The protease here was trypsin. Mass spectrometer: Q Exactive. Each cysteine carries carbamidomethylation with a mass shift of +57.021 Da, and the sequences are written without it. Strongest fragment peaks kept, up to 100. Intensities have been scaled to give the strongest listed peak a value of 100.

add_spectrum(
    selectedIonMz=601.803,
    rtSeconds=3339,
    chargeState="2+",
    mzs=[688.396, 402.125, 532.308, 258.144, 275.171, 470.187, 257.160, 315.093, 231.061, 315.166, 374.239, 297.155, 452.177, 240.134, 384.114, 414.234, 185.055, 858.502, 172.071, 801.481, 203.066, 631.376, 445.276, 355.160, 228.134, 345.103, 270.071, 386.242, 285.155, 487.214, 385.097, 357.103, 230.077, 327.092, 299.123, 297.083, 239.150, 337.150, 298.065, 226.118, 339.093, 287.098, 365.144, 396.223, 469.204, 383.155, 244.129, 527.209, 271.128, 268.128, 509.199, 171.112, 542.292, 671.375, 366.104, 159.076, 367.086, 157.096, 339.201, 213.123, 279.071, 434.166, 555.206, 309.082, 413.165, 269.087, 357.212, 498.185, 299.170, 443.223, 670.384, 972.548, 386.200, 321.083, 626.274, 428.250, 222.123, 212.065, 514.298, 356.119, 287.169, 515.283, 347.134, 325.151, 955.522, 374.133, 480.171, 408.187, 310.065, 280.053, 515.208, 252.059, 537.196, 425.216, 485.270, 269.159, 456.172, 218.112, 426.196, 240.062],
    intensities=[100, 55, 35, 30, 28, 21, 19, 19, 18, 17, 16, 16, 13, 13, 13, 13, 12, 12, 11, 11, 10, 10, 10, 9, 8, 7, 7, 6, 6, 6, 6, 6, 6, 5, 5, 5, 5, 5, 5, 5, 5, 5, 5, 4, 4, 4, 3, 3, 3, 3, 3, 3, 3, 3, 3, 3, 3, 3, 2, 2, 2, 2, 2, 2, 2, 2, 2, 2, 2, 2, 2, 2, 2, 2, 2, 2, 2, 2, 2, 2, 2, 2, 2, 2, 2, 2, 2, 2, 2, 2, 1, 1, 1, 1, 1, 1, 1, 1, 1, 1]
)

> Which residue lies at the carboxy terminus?
K, that is, lysine.

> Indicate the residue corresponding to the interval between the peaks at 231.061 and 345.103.
Difference 114.042, in line with asparagine (N) (residue mass 114.043).

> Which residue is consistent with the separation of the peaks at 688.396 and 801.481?
The difference is 113.085, which corresponds to leucine or isoleucine (L/I), residue mass 113.084.

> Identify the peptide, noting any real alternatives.
1. DDNGIGVSAVQK	99%

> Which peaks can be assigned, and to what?
int. GV = 157.096 | int. SA = 159.076 | int. GI = 171.112 | int. NG = 172.071 | a2 = 203.066 | int. GVS-18 = 226.118 | int. VQ = 228.134 | int. DN = 230.077 | b2 = 231.061 | int. GVS = 244.129 | y2-18 = 257.160 | y2-17 = 258.144 | y2 = 275.171 | int. NGI = 285.155 | int. DNG = 287.098 | int. AVQ = 299.170 | int. GVSA = 315.166 | b3-18 = 327.092 | b3 = 345.103 | y3-17 = 357.212 | y3 = 374.239 | b4-18 = 384.114 | b4-17 = 385.097 | int. SAVQ = 386.200 | b4 = 402.125 | y4-17 = 428.250 | y4 = 445.276 | a5 = 487.214 | b5-17 = 498.185 | y5-18 = 514.298 | b5 = 515.208 | y5-17 = 515.283 | y5 = 532.308 | b6-17 = 555.206 | y6 = 631.376 | y7-18 = 670.384 | y7-17 = 671.375 | y7 = 688.396 | y8 = 801.481 | y9 = 858.502 | y10-17 = 955.522 | y10 = 972.548

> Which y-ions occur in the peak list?
y2, y3, y4, y5, y6, y7, y8, y9 and y10.

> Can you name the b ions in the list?
b2, b3, b4 and b5.

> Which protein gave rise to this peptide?
Elongation factor Tu (tufA, P09591), residues 183 to 194.

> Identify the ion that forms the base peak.
Ion: y7. m/z: 688.396. Corresponds to the last 7 residues (GVSAVQK), charge 1+.